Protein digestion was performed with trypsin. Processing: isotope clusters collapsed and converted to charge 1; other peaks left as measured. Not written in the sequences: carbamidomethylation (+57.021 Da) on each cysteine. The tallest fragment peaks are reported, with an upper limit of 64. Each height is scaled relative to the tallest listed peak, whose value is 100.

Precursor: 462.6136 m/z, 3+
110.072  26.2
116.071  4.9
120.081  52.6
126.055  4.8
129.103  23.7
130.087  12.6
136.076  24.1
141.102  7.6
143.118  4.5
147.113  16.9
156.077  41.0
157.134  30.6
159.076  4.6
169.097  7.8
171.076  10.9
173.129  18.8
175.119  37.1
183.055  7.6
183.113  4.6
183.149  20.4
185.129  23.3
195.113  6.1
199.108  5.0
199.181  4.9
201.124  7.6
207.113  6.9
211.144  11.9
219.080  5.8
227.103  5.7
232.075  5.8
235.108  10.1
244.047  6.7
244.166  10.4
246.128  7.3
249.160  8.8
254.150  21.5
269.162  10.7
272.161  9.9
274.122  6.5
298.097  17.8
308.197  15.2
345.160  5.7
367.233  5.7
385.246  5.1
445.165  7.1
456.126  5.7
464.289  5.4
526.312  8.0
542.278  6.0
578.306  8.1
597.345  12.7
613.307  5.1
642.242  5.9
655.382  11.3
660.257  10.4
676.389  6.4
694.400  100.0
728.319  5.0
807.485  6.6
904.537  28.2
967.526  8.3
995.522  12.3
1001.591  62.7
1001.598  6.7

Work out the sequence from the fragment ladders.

Neutral mass 1384.819 Da (precursor m/z 462.6136, 3+).

y-ion ladder, read starting at the C-terminus, from H2O plus a proton (19.018):
y1 175.119: +156.101 = R
y(n) 526.312: +351.193 = residues left unassigned
y(n) 597.345: +71.033 = A
y(n) 694.400: +97.055 = P
y(n) 807.485: +113.085 = L/I
y(n) 904.537: +97.052 = P
y(n) 1001.591: +97.054 = P
MH+ exceeds the last y ion by 384.24, corresponding to residues left unassigned

b series read N-terminus first; origin at a proton (1.007):
b2 185.129: +184.122 = a gap, perhaps A + L/I
b3 272.161: +87.032 = S
b4 385.246: +113.085 = L/I

What the steps support is {184.122}SLPPLPA{351.193}R; they leave the rest open. L is written for L/I.

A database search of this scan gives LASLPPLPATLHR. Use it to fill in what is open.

The gap of 184.122 is LA, calculated 184.121.
The gap of 351.193 is TLH, calculated 351.191.
Calculated mass 1384.819 Da; observed 1384.819 Da.

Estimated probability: 0.99
Peak labels: y6 = 694.400 | y9 = 1001.591 | y1 = 175.119 | a2 = 157.134 | y8 = 904.537 | imm H = 110.072 | b2 = 185.129 | b3-H2O = 254.150 | internal LP-CO = 183.149 | internal SL-CO = 173.129 | internal LPP = 308.197 | y5 = 597.345 | internal LP = 211.144 | a3 = 244.166 | b3 = 272.161 | y4 = 526.312 | internal PA = 169.097 | internal PA-CO = 141.102 | internal SL = 201.124 | y7 = 807.485 | y6-H2O = 676.389 | internal PP = 195.113 | b4-H2O = 367.233 | b5-H2O = 464.289 | b4 = 385.246 | internal AS = 159.076 | internal SL-H2O = 183.113